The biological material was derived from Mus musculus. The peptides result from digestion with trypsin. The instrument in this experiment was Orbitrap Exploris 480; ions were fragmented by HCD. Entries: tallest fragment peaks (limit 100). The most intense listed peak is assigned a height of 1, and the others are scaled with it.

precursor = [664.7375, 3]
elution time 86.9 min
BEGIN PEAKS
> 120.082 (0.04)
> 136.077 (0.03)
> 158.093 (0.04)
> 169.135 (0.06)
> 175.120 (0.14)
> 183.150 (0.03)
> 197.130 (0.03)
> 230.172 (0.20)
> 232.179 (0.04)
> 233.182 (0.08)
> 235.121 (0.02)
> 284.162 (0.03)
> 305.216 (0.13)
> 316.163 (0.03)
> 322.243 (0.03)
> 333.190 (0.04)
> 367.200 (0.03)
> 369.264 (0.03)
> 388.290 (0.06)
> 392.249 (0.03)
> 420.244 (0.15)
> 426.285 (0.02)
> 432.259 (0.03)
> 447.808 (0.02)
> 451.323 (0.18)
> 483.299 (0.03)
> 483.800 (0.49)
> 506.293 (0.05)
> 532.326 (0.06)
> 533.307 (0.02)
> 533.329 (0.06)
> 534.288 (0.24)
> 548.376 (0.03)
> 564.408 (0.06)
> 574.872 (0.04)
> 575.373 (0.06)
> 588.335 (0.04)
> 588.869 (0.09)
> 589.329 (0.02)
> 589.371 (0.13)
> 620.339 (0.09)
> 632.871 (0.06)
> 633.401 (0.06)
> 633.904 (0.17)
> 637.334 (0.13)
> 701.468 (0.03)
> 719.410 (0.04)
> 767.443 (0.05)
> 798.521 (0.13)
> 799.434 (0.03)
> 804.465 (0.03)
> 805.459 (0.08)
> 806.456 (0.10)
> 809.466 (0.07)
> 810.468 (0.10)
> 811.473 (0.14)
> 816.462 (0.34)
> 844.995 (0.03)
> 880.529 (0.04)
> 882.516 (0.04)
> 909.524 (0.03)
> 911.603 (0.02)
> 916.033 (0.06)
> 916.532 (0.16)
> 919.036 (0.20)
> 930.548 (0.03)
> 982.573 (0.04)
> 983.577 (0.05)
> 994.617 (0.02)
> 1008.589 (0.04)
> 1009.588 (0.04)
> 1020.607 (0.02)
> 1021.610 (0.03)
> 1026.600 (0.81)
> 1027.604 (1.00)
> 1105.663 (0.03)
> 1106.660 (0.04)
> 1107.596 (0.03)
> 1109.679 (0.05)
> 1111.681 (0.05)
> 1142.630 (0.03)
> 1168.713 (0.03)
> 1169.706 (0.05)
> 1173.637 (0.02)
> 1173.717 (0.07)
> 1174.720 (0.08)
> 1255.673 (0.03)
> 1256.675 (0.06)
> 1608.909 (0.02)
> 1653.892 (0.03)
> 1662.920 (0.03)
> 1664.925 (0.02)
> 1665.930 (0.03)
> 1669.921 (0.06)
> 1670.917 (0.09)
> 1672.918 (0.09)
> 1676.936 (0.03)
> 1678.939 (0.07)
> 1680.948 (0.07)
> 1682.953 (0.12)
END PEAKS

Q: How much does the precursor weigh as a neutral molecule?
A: By the relation M = (m/z − 1.00728) × 3, M is 1991.191 Da.

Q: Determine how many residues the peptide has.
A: Residue count: 13.

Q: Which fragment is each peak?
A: 1027.604 = y(10) 13C; 1026.600 = y(10); 483.800 = b(3)++; 816.462 = y(8); 175.120 = y(1); 589.371 = b(5)++ 13C; 305.216 = whole tag; 588.869 = b(5)++; 620.339 = y(6); 532.326 = b(4)++; 1009.588 = y(10)-H2O 13C; 158.093 = y(1)-NH3; 1008.589 = y(10)-H2O; 333.190 = y(3); 719.410 = y(7); 1255.673 = y(12); 316.163 = y(3)-NH3; 284.162 = PVS internal; 432.259 = y(4); 369.264 = b(1)++; 799.434 = y(8)-NH3; 426.285 = b(2)++; 533.307 = y(5)

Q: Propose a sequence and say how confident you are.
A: {"(+304.21)-K(+304.21)NDPLPVSTVGTR": "high"}

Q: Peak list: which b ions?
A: b1, b2, b3, b4 and b5.

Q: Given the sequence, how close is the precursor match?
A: The theoretical value, m/z 664.7293, yields a relative error of +12.3 ppm.

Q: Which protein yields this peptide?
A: Integrator complex subunit 13 (IntS13, Q8QZV7), residues 507 to 519.